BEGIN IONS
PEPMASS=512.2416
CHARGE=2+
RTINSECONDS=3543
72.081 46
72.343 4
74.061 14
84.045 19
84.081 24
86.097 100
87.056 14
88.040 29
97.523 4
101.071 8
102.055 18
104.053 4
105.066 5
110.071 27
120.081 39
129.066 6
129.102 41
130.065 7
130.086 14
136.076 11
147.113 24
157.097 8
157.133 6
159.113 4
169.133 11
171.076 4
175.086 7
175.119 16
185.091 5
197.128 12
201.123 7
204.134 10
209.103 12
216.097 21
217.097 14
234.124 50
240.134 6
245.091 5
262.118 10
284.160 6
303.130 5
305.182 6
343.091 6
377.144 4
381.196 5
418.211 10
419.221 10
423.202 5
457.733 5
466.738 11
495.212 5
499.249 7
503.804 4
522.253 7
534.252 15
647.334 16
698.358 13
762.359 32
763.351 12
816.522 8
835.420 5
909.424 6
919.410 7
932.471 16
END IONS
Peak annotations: {"Imm-L/I": 86.097, "a2": 234.124, "y1-H2O": 129.102, "Imm-F": 120.081, "y7": 762.359, "Imm-D": 88.040, "Imm-K-NH3": 84.081, "y1": 147.113, "y6": 647.334, "y5": 534.252, "Imm-T": 74.061, "a1": 87.056, "y1-NH3": 130.086, "b2": 262.118, "y4": 419.221, "y2": 204.134, "y8": 909.424, "y3": 305.182, "b2-NH3": 245.091, "b3": 377.144}
Best hit: NFDLDNTGK
How sure: very strong, 99%
Modified residues: none
Molecular formula: C43H66N12O17
Monoisotopic mass: 1022.4669 Da
Matched intensity: 52%
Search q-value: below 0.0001
Observed mass: 1022.469 Da
Order taken from the database: none
Likely co-fragmented peptide: TNSPVISQGVEPHGTHVER (4+), giving y1 175.119, b2 216.097, b3 303.130, b5 499.249, y6 698.358, y7 835.420, y8 932.471

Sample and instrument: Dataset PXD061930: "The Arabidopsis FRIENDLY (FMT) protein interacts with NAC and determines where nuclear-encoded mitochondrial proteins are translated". The biological material was derived from Arabidopsis thaliana. Sample details: material: seedlings; time: 8 days growth, 6 h biotin labelling; medium: liquid medium; extract: streptavidin-purified biotinylated proteins, on-bead trypsin digest. The protein sample was treated with trypsin for digestion. MS/MS acquired on Q Exactive Plus.